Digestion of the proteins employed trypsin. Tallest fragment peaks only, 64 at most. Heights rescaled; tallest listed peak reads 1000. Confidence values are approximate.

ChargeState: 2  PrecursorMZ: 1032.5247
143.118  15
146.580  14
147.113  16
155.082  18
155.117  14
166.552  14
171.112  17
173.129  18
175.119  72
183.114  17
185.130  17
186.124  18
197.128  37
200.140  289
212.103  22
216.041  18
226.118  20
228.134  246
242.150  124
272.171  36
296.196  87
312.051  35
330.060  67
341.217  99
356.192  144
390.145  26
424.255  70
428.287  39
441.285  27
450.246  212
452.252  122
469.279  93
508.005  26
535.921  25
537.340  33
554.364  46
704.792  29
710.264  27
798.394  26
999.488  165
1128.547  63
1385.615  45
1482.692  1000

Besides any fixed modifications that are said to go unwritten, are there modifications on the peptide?
Nope.

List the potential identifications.
NIIAGLPGAEEGYTLDQFR
Confidence: 99%

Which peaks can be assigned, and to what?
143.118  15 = GL-CO internal
146.580  14 = ?
147.113  16 = ?
155.082  18 = PG internal
155.117  14 = ?
166.552  14 = ?
171.112  17 = GL internal
173.129  18 = ?
175.119  72 = y1
183.114  17 = ?
185.130  17 = IA internal
186.124  18 = ?
197.128  37 = ?
200.140  289 = a2
212.103  22 = ?
216.041  18 = ?
226.118  20 = PGA internal
228.134  246 = b2
242.150  124 = IAG internal
272.171  36 = ?
296.196  87 = ?
312.051  35 = ?
330.060  67 = ?
341.217  99 = b3
356.192  144 = ?
390.145  26 = ?
424.255  70 = ?
428.287  39 = ?
441.285  27 = a5
450.246  212 = y3
452.252  122 = b5-NH3
469.279  93 = b5
508.005  26 = ?
535.921  25 = ?
537.340  33 = ?
554.364  46 = ?
704.792  29 = ?
710.264  27 = ?
798.394  26 = y14^2+
999.488  165 = y8
1128.547  63 = y9
1385.615  45 = y12
1482.692  1000 = y13

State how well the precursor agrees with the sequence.
The calculated m/z equals 1032.5235; accordingly, the error equals +1.2 ppm.

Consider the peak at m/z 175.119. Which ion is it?
m/z 175.119 represents y1, namely the last residue (R), charge 1+.